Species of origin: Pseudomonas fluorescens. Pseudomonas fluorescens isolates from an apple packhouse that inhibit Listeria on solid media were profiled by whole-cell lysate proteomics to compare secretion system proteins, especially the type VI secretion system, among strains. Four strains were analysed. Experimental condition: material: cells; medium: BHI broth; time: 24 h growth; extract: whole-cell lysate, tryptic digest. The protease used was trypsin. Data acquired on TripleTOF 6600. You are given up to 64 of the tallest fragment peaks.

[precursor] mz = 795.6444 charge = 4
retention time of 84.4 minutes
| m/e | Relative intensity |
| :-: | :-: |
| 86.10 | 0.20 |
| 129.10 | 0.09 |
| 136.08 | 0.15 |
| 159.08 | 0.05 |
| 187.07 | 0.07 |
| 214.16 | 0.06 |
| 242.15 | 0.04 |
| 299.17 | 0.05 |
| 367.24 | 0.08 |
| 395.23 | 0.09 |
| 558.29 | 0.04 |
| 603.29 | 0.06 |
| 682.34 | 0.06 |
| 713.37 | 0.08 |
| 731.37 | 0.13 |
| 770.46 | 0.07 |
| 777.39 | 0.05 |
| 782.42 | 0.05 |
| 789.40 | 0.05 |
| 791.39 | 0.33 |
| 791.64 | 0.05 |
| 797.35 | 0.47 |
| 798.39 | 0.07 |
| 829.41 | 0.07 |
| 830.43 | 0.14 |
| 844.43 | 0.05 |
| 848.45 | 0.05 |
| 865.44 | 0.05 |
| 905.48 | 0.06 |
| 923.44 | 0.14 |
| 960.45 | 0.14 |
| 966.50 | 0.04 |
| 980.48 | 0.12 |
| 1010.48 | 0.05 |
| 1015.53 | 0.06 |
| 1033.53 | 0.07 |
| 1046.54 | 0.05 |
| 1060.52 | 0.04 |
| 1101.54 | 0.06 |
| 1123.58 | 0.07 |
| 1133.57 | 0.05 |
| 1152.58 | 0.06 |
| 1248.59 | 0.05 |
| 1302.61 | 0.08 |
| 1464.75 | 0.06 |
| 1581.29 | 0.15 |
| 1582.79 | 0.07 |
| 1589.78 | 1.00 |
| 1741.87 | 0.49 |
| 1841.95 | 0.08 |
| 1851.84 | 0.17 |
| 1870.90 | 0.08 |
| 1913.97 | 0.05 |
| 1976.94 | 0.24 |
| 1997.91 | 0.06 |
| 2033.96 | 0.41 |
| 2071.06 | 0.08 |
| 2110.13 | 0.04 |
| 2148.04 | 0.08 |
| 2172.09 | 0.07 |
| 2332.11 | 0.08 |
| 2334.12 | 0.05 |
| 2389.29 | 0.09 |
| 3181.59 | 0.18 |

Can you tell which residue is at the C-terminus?
Lysine (K)

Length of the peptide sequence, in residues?
A total of 27 residues.

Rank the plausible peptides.
1) QLGIYSSVGQLYEPVDKDQVMFYKEDK, 99%

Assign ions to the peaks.
682.34 [y5]; 829.41 [y6]; 960.45 [y7]; 1302.61 [y10]; 1741.87 [y14]; 1870.90 [y15]; 2033.96 [y16]; 2332.11 [y19]; 923.44 [y23³⁺]; 242.15 [b2]; 299.17 [b3]; 848.45 [b8]; 905.48 [b9]; 1033.53 [b10]; 129.10 [y1-H2O]; 395.23 [b4-NH3]; 558.29 [b5-NH3]; 731.37 [b7-H2O]; 830.43 [b8-H2O]; 1015.53 [b10-H2O]; 1101.54 [b20-H2O²⁺]; 2334.12 [b21-NH3]; 214.16 [a2]; 791.39 [prec-NH3⁴⁺]; 86.10 [imm L/I]; 136.08 [imm Y]; 791.64 [prec-NH3⁴⁺ M+1]
Probably co-isolated: AITTFYFEYDSSDLKPEAMR/3 at m/z 795.38, with 844.43 [b7]; 1046.54 [y9]; 1133.57 [y10]; 1248.59 [y11]